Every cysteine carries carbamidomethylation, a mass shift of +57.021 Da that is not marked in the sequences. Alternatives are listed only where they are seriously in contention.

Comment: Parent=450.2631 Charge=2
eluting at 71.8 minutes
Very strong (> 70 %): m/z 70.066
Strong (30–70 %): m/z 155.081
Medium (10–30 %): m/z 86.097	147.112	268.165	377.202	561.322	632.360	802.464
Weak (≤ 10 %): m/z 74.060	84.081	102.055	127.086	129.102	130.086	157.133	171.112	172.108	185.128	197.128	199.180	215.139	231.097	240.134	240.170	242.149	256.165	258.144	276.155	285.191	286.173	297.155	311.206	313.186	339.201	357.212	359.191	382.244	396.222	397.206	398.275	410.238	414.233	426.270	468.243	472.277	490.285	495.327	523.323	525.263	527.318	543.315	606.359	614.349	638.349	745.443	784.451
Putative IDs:
- PGLAALTEK (prob. 99%)
PTMs: none; Calculated monoisotopic mass: 898.5124 Da; Error: -0.8 ppm; Bonds covered: 8 of 8; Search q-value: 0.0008; From protein: Phosphoglycerate kinase (pgk, Q8DVV2); Position in protein: 390-398; Species: Streptococcus mutans; Neutral mass: 898.512 Da; Order taken from the database: none
Assigned peaks: imm. P at 70.066; imm. T at 74.060; imm. K-NH3 at 84.081; imm. L/I at 86.097; imm. E at 102.055; a(2) at 127.086; y(1)-H2O at 129.102; y(1)-NH3 at 130.086; y(1) at 147.112; b(2) at 155.081; int(LA-CO) at 157.133; int(GL) at 171.112; int(LA) at 185.128; int(LT-H2O) at 197.128; int(LT) at 215.139; int(TE) at 231.097; a(3) at 240.170; int(GLA) at 242.149; int(LAA) at 256.165; y(2)-H2O at 258.144; b(3) at 268.165; y(2) at 276.155; int(ALT) at 286.173; a(4) at 311.206; int(GLAA) at 313.186; b(4) at 339.201; int(AALT) at 357.212; y(3)-H2O at 359.191; y(3) at 377.202; a(5) at 382.244; b(5) at 410.238; y(4)-H2O at 472.277; y(4) at 490.285; a(6) at 495.327; b(6) at 523.323; y(5)-H2O at 543.315; y(5) at 561.322; b(7)-H2O at 606.359; y(6)-H2O at 614.349; y(6) at 632.360; y(7) at 745.443; y(8)-H2O at 784.451; y(8) at 802.464

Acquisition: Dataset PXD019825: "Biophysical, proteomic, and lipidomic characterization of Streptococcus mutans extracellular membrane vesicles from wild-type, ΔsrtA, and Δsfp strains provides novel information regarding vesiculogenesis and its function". The sample derives from Streptococcus mutans serotype C. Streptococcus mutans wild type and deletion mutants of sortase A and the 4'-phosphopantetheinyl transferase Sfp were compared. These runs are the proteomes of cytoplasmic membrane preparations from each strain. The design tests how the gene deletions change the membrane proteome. Experimental condition: material: cytoplasmic membrane; medium: Terleckyj defined medium; genotype: srtA deletion. The protease used was trypsin. The instrument was Q Exactive HF.